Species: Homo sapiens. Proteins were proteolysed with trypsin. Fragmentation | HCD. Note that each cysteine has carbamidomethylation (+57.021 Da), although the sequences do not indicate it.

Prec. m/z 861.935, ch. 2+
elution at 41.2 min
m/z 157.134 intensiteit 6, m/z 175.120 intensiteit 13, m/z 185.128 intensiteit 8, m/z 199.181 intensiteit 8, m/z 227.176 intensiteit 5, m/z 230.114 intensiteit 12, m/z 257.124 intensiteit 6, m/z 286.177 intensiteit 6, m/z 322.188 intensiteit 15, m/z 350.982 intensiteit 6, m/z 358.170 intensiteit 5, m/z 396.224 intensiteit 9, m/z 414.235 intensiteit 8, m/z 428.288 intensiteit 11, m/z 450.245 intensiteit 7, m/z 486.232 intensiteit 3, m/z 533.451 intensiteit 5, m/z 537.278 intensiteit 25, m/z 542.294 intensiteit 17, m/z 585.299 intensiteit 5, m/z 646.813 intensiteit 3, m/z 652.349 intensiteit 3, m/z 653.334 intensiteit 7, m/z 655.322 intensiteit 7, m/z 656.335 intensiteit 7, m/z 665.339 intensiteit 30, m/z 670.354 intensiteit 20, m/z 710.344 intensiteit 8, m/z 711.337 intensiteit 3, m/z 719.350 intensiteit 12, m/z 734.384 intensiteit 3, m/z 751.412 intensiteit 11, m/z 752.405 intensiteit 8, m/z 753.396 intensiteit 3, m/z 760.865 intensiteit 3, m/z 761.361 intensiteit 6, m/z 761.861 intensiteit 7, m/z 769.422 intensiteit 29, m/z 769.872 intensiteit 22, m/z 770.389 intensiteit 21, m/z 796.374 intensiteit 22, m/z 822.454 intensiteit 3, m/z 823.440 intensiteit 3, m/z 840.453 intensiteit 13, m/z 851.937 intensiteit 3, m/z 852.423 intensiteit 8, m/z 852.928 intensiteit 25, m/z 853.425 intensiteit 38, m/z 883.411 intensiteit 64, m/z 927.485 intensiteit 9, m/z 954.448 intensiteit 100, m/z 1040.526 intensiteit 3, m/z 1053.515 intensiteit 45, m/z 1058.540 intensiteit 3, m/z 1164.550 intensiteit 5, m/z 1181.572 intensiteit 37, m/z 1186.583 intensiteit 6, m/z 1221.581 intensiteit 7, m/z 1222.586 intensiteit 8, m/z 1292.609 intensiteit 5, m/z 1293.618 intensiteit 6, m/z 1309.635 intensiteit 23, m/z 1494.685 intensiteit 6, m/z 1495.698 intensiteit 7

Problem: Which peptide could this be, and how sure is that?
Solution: ALTQQQVASMQSQFR (prob. 99%)

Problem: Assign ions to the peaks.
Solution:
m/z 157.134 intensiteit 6 a2, m/z 175.120 intensiteit 13 y1, m/z 185.128 intensiteit 8 b2, m/z 199.181 intensiteit 8 ?, m/z 227.176 intensiteit 5 ?, m/z 230.114 intensiteit 12 int. TQ, m/z 257.124 intensiteit 6 int. QQ, m/z 286.177 intensiteit 6 b3, m/z 322.188 intensiteit 15 y2, m/z 350.982 intensiteit 6 ?, m/z 358.170 intensiteit 5 int. TQQ, m/z 396.224 intensiteit 9 b4-H2O, m/z 414.235 intensiteit 8 b4, m/z 428.288 intensiteit 11 ?, m/z 450.245 intensiteit 7 y3, m/z 486.232 intensiteit 3 int. TQQQ, m/z 533.451 intensiteit 5 ?, m/z 537.278 intensiteit 25 y4, m/z 542.294 intensiteit 17 b5, m/z 585.299 intensiteit 5 ?, m/z 646.813 intensiteit 3 y11-NH3^2+, m/z 652.349 intensiteit 3 b6-H2O, m/z 653.334 intensiteit 7 b6-NH3, m/z 655.322 intensiteit 7 y11^2+, m/z 656.335 intensiteit 7 ?, m/z 665.339 intensiteit 30 y5, m/z 670.354 intensiteit 20 b6, m/z 710.344 intensiteit 8 y12-H2O^2+, m/z 711.337 intensiteit 3 ?, m/z 719.350 intensiteit 12 y12^2+, m/z 734.384 intensiteit 3 ?, m/z 751.412 intensiteit 11 b7-H2O, m/z 752.405 intensiteit 8 b7-NH3, m/z 753.396 intensiteit 3 ?, m/z 760.865 intensiteit 3 y13-H2O^2+, m/z 761.361 intensiteit 6 y13-NH3^2+, m/z 761.861 intensiteit 7 y13-NH3^2+ isotope, m/z 769.422 intensiteit 29 b7, m/z 769.872 intensiteit 22 y13^2+, m/z 770.389 intensiteit 21 ?, m/z 796.374 intensiteit 22 y6, m/z 822.454 intensiteit 3 b8-H2O, m/z 823.440 intensiteit 3 b8-NH3, m/z 840.453 intensiteit 13 b8, m/z 851.937 intensiteit 3 ?, m/z 852.423 intensiteit 8 ?, m/z 852.928 intensiteit 25 parent-H2O^2+, m/z 853.425 intensiteit 38 parent-NH3^2+, m/z 883.411 intensiteit 64 y7, m/z 927.485 intensiteit 9 b9, m/z 954.448 intensiteit 100 y8, m/z 1040.526 intensiteit 3 b10-H2O, m/z 1053.515 intensiteit 45 y9, m/z 1058.540 intensiteit 3 b10, m/z 1164.550 intensiteit 5 y10-NH3, m/z 1181.572 intensiteit 37 y10, m/z 1186.583 intensiteit 6 b11, m/z 1221.581 intensiteit 7 ?, m/z 1222.586 intensiteit 8 ?, m/z 1292.609 intensiteit 5 y11-NH3, m/z 1293.618 intensiteit 6 y11-NH3 isotope, m/z 1309.635 intensiteit 23 y11, m/z 1494.685 intensiteit 6 ?, m/z 1495.698 intensiteit 7 ?

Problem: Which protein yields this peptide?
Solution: Ferredoxin-fold anticodon-binding domain-containing protein 1 (FDXACB1, Q9BRP7), residues 598 to 612.